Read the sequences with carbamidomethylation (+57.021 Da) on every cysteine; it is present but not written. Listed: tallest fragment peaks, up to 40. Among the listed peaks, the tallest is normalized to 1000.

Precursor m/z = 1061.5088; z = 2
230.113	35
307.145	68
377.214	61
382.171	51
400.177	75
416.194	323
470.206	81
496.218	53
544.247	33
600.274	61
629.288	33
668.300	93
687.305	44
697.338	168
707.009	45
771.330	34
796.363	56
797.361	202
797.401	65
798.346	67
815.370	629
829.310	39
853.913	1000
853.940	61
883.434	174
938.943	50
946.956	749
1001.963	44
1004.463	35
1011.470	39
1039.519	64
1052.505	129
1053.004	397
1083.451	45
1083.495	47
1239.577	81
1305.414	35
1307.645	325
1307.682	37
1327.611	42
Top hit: TQWPSSQPGNGVSVGGLYCK
Estimated confidence: 99%
Mods: only the fixed ones | Formula: C92H140N26O30S | Theoretical neutral mass: 2120.9949 Da | Error: +3.8 ppm | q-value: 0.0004
What each peak is: {"b2": 230.11, "y2": 307.15, "b3": 416.19, "y3": 470.21, "b4-NH3": 496.22, "b5": 600.27, "b6": 687.31, "y6": 697.34, "b7-H2O": 797.36, "b7-NH3": 798.35, "b7": 815.37, "y17^2": 853.91, "y8": 883.43, "y18^2": 946.96, "y19-H2O^2": 1001.96, "y10": 1039.52, "p-H2O^2": 1052.51, "p-NH3^2": 1053.00, "b10": 1083.50, "b12": 1239.58, "y13": 1307.65}

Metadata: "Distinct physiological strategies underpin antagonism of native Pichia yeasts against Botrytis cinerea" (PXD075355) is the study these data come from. Species listed for the study: Pichia kudriavzevii and Pichia kluyveri. Tryptic peptides (200 ng) separated on nanoElute C18 column with 20-min gradient; timsTOF Pro 2, DDA-PASEF, m/z 100–1700, label-free; identification with PEAKS. Sample details: material: cells from culture; treatment: mono-culture. For digestion, trypsin was used. MS instrument: timsTOF Pro.